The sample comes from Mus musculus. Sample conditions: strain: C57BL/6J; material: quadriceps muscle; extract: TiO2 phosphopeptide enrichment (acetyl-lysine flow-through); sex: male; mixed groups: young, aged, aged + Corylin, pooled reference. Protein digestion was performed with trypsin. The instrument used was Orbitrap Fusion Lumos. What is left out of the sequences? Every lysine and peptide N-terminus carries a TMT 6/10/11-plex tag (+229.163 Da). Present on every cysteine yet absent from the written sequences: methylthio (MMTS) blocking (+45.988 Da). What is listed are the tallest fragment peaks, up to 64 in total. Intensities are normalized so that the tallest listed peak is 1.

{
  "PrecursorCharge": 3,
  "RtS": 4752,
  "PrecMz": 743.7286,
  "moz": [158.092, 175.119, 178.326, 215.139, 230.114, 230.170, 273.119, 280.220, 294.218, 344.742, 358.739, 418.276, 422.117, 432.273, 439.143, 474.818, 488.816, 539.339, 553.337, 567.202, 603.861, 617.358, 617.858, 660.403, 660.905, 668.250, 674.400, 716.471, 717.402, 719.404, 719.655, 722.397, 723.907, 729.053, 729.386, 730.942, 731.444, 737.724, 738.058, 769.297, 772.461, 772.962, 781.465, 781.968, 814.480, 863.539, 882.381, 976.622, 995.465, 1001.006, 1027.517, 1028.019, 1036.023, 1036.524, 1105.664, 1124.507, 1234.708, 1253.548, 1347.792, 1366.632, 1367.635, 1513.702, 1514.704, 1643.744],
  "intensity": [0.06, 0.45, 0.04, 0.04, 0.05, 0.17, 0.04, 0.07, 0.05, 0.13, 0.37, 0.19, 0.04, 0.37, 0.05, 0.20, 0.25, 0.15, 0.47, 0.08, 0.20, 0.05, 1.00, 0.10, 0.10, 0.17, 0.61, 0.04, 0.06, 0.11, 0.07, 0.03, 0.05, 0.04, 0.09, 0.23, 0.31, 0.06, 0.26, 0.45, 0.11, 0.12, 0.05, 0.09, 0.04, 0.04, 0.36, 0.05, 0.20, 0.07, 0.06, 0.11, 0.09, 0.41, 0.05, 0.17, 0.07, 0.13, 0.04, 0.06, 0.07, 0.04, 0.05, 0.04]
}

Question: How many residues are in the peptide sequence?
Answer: 14 residues in total.

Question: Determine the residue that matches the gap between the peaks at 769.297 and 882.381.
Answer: Observed difference: 113.084. Matching residue: leucine or isoleucine (L/I). Residue mass: 113.084.

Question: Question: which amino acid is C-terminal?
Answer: Arginine, written R.

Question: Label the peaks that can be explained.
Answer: 175.119 -> y1 +R, 439.143 -> y3 +CD, 567.202 -> y4 +Q, 668.250 -> y5 +T, 769.297 -> y6 +T, 882.381 -> y7 +L, 995.465 -> y8 +L, 1124.507 -> y9 +E, 1253.548 -> y10 +E, 1366.632 -> y11 +L, 1513.702 -> y12 +F, 294.218 -> b1++ +K, 716.471 -> b2 +Q[+0.9840], 358.739 -> b2++, 863.539 -> b3 +F, 432.273 -> b3++, 976.622 -> b4 +L, 488.816 -> b4++, 1105.664 -> b5 +E, 553.337 -> b5++, 1234.708 -> b6 +E, 617.858 -> b6++, 1347.792 -> b7 +L, 674.400 -> b7++, 730.942 -> b8++ +L, 781.465 -> b9++ +T, 158.092 -> y1-NH3, 273.119 -> y2-NH3, 422.117 -> y3-NH3, 772.461 -> b9-H2O++, 737.724 -> precursor-H2O+++, 738.058 -> precursor-NH3+++, 215.139 -> internal LT, 230.114 -> internal TQ, 230.170 -> cleaved tag, 731.444 -> b8++ isotope, 772.962 -> b9-H2O++ isotope, 781.968 -> b9++ isotope, 1367.635 -> y11 isotope, 1514.704 -> y12 isotope

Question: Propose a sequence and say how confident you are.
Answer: KQ[+0.9840]FLEELLTTQCDR (high)

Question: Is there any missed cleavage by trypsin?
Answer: After K1; 1 in total.

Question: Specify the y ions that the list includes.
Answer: y1, y3, y4, y5, y6, y7, y8, y9, y10, y11 and y12.